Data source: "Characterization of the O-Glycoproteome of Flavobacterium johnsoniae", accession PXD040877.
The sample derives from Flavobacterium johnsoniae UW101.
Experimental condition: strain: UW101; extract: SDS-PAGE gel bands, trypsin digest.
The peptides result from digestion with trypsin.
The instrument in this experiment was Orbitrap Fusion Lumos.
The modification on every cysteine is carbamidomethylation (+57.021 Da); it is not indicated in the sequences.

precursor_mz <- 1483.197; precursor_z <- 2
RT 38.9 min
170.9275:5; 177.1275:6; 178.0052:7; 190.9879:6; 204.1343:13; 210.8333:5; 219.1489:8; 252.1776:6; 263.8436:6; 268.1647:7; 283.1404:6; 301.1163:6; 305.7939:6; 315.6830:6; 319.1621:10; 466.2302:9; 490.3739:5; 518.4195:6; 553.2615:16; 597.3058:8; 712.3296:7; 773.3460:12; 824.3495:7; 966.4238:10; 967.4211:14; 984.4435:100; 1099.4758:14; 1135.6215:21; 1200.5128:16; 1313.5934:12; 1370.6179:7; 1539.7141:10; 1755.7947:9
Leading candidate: IIPGLNAGSDENQNTQITDPNGYSFDGK
Assignment confidence: 90%
Calculated monoisotopic mass: 2964.3737 Da
Backbone bonds with an ion: 9 of 27
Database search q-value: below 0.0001
Protein: VWFA domain-containing protein (Fjoh_2058, A5FI82)
Position in protein: 757-784
Neutral mass: 2964.379 Da
What each peak is: 204.1343 [y2], 268.1647 [int IPG], 319.1621 [y3], 466.2302 [y4], 553.2615 [y5], 773.3460 [y7], 966.4238 [y9-H2O], 967.4211 [y9-NH3], 984.4435 [y9], 1099.4758 [y10], 1200.5128 [y11], 1313.5934 [y12]